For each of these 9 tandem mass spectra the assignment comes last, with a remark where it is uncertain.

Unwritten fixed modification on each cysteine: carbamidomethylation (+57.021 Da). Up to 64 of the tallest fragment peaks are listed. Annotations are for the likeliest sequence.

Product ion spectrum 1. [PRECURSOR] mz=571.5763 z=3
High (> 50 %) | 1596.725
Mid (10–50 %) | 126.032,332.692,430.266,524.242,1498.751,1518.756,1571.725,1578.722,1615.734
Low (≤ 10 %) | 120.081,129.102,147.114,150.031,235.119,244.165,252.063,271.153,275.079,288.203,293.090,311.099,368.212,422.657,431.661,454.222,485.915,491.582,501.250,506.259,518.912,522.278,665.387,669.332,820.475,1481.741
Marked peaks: 147.114: y1 | 430.266: y4 | 332.692: y6^2 | 368.212: y7^2 | 271.153: b2 | 129.102: y1-18 | 454.222: b4-98
Proposed peptide: RNS[Phospho]NTS[Phospho]GTAPHPVSK
Est. probability: 0.30
Not ruled out: RNS[Phospho]NTSGT[Phospho]APHPVSK (prob. 0.25); RNS[Phospho]NT[Phospho]SGTAPHPVSK (prob. 0.15); RNSNTS[Phospho]GT[Phospho]APHPVSK (prob. 0.05); none of these (prob. 0.25)
The fragments leave the site open.
Neutral mass: 1711.707 Da

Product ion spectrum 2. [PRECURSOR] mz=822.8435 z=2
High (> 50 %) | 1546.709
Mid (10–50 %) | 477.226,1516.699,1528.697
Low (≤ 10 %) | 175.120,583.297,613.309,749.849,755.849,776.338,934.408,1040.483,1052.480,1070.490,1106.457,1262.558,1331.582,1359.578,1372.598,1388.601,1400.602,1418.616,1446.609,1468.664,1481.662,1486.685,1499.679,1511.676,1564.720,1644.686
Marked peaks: 175.120: y1 | 477.226: y5 | 776.338: y8 | 934.408: y10 | 1106.457: y12 | 1262.558: y13 | 1331.582: y14-98 | 1418.616: y15-98 | 613.309: b6-98 | 1070.490: b11-98 | 1372.598: b15-98 | 1644.686: prec
Proposed peptide: KSS[Phospho]RGDSAPSDGGGMR
Est. probability: 0.75
Not ruled out: KS[Phospho]SRGDSAPSDGGGMR (prob. 0.20)
The fragments leave the site open.
From protein: WH1 domain-containing protein (A0A913Y6Y7) | Neutral mass: 1643.672 Da

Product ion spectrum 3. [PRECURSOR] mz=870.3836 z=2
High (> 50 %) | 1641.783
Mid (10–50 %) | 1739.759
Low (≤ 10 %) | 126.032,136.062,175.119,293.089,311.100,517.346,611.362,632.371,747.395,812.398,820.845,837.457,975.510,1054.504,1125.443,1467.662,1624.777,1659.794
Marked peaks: 175.119: y1 | 517.346: y4 | 632.371: y5 | 747.395: y6 | 975.510: y8 | 1125.443: b10-98 | 1467.662: b13-98 | 1739.759: prec
Proposed peptide: [Gln->pyro-Glu]-QQSRS[Phospho]DIDDDTLKR
Est. probability: 0.60
Not ruled out: [Gln->pyro-Glu]-QQS[Phospho]RSDIDDDTLKR (prob. 0.30)
The fragments leave the site open.
Neutral mass: 1738.753 Da

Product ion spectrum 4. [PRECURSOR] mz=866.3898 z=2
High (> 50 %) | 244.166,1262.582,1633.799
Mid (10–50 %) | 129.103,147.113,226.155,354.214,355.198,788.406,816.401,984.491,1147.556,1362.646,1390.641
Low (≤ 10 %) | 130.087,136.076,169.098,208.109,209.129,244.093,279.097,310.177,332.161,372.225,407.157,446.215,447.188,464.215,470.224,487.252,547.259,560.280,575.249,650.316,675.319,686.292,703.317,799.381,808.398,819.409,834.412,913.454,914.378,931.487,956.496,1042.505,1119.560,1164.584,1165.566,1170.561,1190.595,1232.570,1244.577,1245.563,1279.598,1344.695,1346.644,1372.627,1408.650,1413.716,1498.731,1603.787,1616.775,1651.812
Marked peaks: 147.113: y1 | 244.166: y2 | 372.225: y3 | 487.252: y4 | 650.316: y5 | 931.487: y8 | 1344.695: y11 | 914.378: b7 | 129.103: y1-18 | 130.087: y1-17 | 226.155: y2-18 | 354.214: y3-18 | 355.198: y3-17 | 470.224: y4-17 | 1413.716: y12-98 | 446.215: b4-98 | 703.317: b6-98 | 816.401: b7-98 | 913.454: b8-98 | 984.491: b9-98 | 1147.556: b10-98 | 1262.582: b11-98 | 1390.641: b12-98 | 169.098: int(PA) | 244.093: int(DQ) | 279.097: int(YD) | 332.161: int(PAY) | 407.157: int(YDQ) | 447.188: int(PAYD) | 575.249: int(PAYDQ) | 136.076: imm(Y)
Proposed peptide: YGS[Phospho]REQLPAYDQPK
Est. probability: 0.99
Not ruled out: -
Precursor mass error: -0.8 ppm | Matched intensity: 63% | From protein: G-protein coupled receptors family 1 profile domain-containing protein (A0A913X7H3) | Neutral mass: 1730.765 Da

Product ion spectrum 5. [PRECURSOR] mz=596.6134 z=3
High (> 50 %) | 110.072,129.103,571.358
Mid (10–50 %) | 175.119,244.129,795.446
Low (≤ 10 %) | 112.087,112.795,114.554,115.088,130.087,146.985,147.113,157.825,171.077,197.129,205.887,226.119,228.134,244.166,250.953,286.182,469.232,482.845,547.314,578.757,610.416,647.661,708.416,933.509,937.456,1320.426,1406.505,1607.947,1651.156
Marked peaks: 175.119: y1 | 571.358: y5 | 286.182: y5^2 | 708.416: y6 | 795.446: y7 | 244.129: b2 | 226.119: b2-18 | 197.129: int(PV) | 110.072: imm(H) | 112.087: imm(R-17)
Proposed peptide: KDSQMS[Phospho]VHSHPVLSR
Est. probability: 0.50
Not ruled out: KDS[Phospho]QMSVHSHPVLSR (prob. 0.40)
The fragments leave the site open.
From protein: Protein transport protein sec16 (A0A913XPP5) | Neutral mass: 1786.818 Da

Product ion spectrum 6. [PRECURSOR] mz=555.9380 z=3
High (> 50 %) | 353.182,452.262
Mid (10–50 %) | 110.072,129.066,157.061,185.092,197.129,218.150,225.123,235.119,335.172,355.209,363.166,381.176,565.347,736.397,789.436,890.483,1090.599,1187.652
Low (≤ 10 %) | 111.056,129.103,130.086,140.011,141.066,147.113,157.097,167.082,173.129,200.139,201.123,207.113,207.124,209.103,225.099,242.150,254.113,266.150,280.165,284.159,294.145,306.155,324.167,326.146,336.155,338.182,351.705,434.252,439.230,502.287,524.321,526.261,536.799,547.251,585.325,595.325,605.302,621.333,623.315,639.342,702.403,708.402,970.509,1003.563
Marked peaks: 147.113: y1 | 218.150: y2 | 355.209: y3 | 452.262: y4 | 565.347: y5 | 702.403: y6 | 351.705: y6^2 | 789.436: y7 | 890.483: y8 | 1003.563: y9 | 502.287: y9^2 | 1090.599: y10 | 1187.652: y11 | 225.123: b2 | 129.103: y1-18 | 130.086: y1-17 | 200.139: y2-18 | 201.123: y2-17 | 338.182: y3-17 | 434.252: y4-18 | 536.799: y10-18^2 | 585.325: y11-18^2 | 207.113: b2-18 | 294.145: b3-98 | 381.176: b4-98 | 197.129: a2 | 157.097: int(SP-28) | 167.082: int(SP-18) | 185.092: int(SP) | 207.124: int(PH-28) | 209.103: int(HA) | 225.099: int(SH) | 235.119: int(PH) | 306.155: int(PHA) | 326.146: int(TSH) | 439.230: int(LTSH) | 623.315: int(PSLTSH) | 110.072: imm(H)
Proposed peptide: [Gln->pyro-Glu]-QLS[Phospho]SPSLTSHIPHAK
Est. probability: 0.50
Not ruled out: [Gln->pyro-Glu]-QLSS[Phospho]PSLTSHIPHAK (prob. 0.30); [Gln->pyro-Glu]-QLSSPS[Phospho]LTSHIPHAK (prob. 0.15)
The fragments leave the site open.
From protein: Uncharacterized protein (A0A913YIW3) | Neutral mass: 1664.792 Da

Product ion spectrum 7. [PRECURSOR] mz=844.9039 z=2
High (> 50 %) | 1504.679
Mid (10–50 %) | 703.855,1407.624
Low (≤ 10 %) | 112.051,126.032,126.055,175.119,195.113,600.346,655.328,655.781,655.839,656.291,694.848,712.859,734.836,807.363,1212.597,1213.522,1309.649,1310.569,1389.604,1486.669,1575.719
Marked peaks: 175.119: y1 | 600.346: y5 | 1213.522: y12 | 1310.569: y13 | 1407.624: y14 | 1504.679: y15 | 1575.719: y16 | 1212.597: y13-98 | 1309.649: y14-98 | 1389.604: y14-18 | 655.328: y14-98^2 | 1486.669: y15-18 | 703.855: y15-98^2 | 195.113: int(PP)
Proposed peptide: LAPPPGSSGSAS[Phospho]PLSQR
Est. probability: 0.55
Not ruled out: LAPPPGSSGS[Phospho]ASPLSQR (prob. 0.15); LAPPPGSS[Phospho]GSASPLSQR (prob. 0.10); LAPPPGS[Phospho]SGSASPLSQR (prob. 0.10)
The fragments leave the site open.
From protein: NECAP PHear domain-containing protein (A0A913X818) | Neutral mass: 1687.793 Da

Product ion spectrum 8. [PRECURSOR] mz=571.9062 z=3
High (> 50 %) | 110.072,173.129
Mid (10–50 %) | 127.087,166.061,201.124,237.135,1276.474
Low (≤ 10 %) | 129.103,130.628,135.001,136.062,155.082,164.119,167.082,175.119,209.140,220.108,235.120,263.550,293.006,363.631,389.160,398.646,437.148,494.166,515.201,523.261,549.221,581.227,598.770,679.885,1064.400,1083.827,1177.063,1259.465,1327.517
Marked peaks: 175.119: y1 | 235.120: y3^2 | 201.124: b2 | 173.129: a2
Proposed peptide: TVSLDMSGVGMS[Phospho]FM[Oxidation]R
Est. probability: 0.20
Not ruled out: TVSLDMS[Phospho]GVGM[Oxidation]SFMR (prob. 0.15); TVSLDMS[Phospho]GVGMSFM[Oxidation]R (prob. 0.10); TVSLDM[Oxidation]S[Phospho]GVGMSFMR (prob. 0.05); none of these (prob. 0.50)
The fragments leave the site open.
Neutral mass: 1712.697 Da

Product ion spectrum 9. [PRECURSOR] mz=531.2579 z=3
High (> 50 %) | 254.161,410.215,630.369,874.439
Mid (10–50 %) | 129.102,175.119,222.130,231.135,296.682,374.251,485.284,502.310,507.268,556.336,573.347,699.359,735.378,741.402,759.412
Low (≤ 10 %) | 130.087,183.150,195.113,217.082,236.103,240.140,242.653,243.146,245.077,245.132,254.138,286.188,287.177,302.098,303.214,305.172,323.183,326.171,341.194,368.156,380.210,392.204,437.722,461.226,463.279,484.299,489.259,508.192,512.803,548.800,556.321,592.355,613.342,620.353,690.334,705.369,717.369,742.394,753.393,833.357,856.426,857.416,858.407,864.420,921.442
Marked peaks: 175.119: y1 | 303.214: y2 | 374.251: y3 | 502.310: y4 | 573.347: y5 | 287.177: y5^2 | 630.369: y6 | 759.412: y7 | 380.210: y7^2 | 874.439: y8 | 437.722: y8^2 | 254.161: b2 | 341.194: b3 | 508.192: b4 | 833.357: b7 | 286.188: y2-17 | 484.299: y4-18 | 485.284: y4-17 | 243.146: y4-17^2 | 556.321: y5-17 | 613.342: y6-17 | 741.402: y7-18 | 856.426: y8-18 | 857.416: y8-17 | 323.183: b3-18 | 410.215: b4-98 | 507.268: b5-98 | 254.138: b5-98^2 | 620.353: b6-98 | 735.378: b7-98 | 864.420: b8-98 | 921.442: b9-98 | 461.226: b9-98^2 | 217.082: int(DE-28) | 245.077: int(DE) | 302.098: int(DEG) | 326.171: int(PLD)
Proposed peptide: RPSS[Phospho]PLDEGAQAKR
Est. probability: 0.95
Not ruled out: RPS[Phospho]SPLDEGAQAKR (prob. 0.05)
The fragments leave the site open.
Precursor mass error: +0.2 ppm | Matched intensity: 77% | From protein: Poly(A) polymerase (A0A913XB78) | Neutral mass: 1590.752 Da

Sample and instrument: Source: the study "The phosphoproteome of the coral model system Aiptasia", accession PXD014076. Sample species: Exaiptasia diaphana. Proteins were proteolysed with trypsin. Where isotope peaks gave a fragment's charge, it was converted to its singly charged m/z.